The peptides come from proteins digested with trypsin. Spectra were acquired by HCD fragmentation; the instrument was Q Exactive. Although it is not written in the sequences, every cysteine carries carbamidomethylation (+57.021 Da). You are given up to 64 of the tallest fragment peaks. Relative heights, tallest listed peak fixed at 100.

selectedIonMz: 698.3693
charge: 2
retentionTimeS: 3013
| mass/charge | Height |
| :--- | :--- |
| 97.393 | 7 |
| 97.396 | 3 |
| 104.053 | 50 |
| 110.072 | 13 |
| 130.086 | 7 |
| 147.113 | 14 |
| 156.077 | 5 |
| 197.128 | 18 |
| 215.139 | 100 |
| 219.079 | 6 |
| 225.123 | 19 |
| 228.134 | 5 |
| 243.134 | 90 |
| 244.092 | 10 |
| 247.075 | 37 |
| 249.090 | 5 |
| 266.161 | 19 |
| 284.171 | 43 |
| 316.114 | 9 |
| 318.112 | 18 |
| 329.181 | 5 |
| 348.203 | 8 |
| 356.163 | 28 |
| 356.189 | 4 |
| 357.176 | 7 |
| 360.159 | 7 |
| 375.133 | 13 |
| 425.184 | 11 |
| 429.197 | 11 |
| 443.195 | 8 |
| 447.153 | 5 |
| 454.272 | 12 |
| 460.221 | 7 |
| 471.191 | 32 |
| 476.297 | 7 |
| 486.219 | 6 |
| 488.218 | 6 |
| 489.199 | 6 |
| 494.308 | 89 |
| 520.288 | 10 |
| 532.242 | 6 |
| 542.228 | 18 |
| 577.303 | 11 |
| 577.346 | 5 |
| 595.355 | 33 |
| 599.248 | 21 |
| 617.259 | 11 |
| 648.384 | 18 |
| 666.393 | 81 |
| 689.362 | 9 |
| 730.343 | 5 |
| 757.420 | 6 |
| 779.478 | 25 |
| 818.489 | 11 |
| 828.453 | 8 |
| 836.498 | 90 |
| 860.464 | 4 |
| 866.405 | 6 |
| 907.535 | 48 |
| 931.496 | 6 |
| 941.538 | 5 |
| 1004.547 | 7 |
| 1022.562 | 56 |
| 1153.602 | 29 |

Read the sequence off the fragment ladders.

Converting the precursor at m/z 698.3693 (2+) to neutral mass gives 1394.724 Da.

y-ion series, C-terminus onward, starting at 19.018 (water plus a proton):
y1 147.113: +128.095 = K
y2 284.171: +137.058 = H
y4 494.308: +210.137 = a gap (could be L/I + P, in either order)
y5 595.355: +101.047 = T
y6 666.393: +71.038 = A
y7 779.478: +113.085 = L/I
y8 836.498: +57.020 = G
y9 907.535: +71.037 = A
y10 1022.562: +115.027 = D
y11 1153.602: +131.040 = M
Interval from the last y ion to the full peptide (MH+): 242.13 = a gap (could be E + L/I, or K + N, in either order)

Start at 1.007 (a proton) and follow the b series from the N-terminus:
b2 243.134: +242.127 = a gap (could be E + L/I, or K + N, in either order)
b4 489.199: +246.065 = a gap (could be D + M, in either order)
b ion 617.259: +128.060 = a gap (could be Q, or A + G, in either order)
b ion 730.343: +113.084 = L/I

Reading, N- to C-terminus: (242.127 Da)MDAGLAT(210.137 Da)HK (unresolved stretches are given as masses). L is written for L/I.

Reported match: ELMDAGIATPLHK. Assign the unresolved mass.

- EL: calculated 242.127, observed 242.127
- PL: calculated 210.137, observed 210.137
The peptide's calculated mass is 1394.723 Da.

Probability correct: 99%
Peak labels: 215.139 (a2), 243.134 (b2), 836.498 (y8), 494.308 (y4), 666.393 (y6), 1022.562 (y10), 104.053 (immonium M), 907.535 (y9), 284.171 (y2), 247.075 (int(MD)), 595.355 (y5), 471.191 (b4-H2O), 1153.602 (y11), 356.163 (b3-H2O), 779.478 (y7), 599.248 (b6-H2O), 266.161 (y2-H2O), 225.123 (b2-H2O), 542.228 (b5-H2O), 648.384 (y6-H2O), 318.112 (int(MDA)), 147.113 (y1), 375.133 (int(MDAG)), 110.072 (immonium H), 454.272 (y9 2+), 818.489 (y8-H2O), 617.259 (b6), 577.303 (y11 2+), 244.092 (int(DAG)), 689.362 (prec-H2O 2+), 348.203 (int(PLH)), 1004.547 (y10-H2O), 357.176 (int(DAGI)), 476.297 (y4-H2O), 130.086 (y1-NH3), 360.159 (int(LMD)), 219.079 (int(MD-CO)), 489.199 (b4), 730.343 (b7), 577.346 (y5-H2O)